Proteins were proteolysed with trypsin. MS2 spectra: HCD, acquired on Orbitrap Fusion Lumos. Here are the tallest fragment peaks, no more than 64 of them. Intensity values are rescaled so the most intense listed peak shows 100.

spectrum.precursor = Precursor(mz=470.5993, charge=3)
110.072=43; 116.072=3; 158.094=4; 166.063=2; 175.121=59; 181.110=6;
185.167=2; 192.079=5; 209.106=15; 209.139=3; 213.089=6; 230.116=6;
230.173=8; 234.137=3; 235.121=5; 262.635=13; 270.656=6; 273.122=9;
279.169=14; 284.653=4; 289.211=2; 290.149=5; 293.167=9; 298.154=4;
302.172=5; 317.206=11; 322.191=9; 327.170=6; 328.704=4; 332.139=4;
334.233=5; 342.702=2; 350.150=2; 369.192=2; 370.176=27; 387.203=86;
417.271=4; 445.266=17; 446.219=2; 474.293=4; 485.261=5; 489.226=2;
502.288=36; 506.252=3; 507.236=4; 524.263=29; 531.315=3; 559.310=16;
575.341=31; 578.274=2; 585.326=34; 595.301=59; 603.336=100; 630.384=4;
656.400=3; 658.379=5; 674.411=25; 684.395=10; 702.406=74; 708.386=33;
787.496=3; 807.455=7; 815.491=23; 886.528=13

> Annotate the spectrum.
y1 +R = 175.121, y2 +D = 290.149, y3 +P = 387.203, y4 +H = 524.263, y4++ = 262.635, y5 +A = 595.301, y5++ = 298.154, y6 +I = 708.386, y7 +V = 807.455, b1 +(tmt)-S = 317.206, b2 +Q = 445.266, b3 +G = 502.288, b4 +T = 603.336, b5 +V = 702.406, b6 +I = 815.491, b7 +A = 886.528, y1-NH3 = 158.094, y2-NH3 = 273.122, y3-H2O = 369.192, y3-NH3 = 370.176, y4-H2O = 506.252, y4-NH3 = 507.236, y5-NH3 = 578.274, b3-NH3 = 485.261, b4-H2O = 585.326, b5-H2O = 684.395, a1 = 289.211, a2 = 417.271, a3 = 474.293, a4 = 575.341, a5 = 674.411, a6 = 787.496, AH-CO internal = 181.110, AH internal = 209.106, PD internal = 213.089, HP internal = 235.121, IAH internal = 322.191, HPD internal = 350.150, immonium H = 110.072, intact tag = 230.173

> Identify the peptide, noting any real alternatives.
- (tmt)-SQGTVIAHPDR (99%)

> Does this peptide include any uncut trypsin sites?
Missed sites: 0.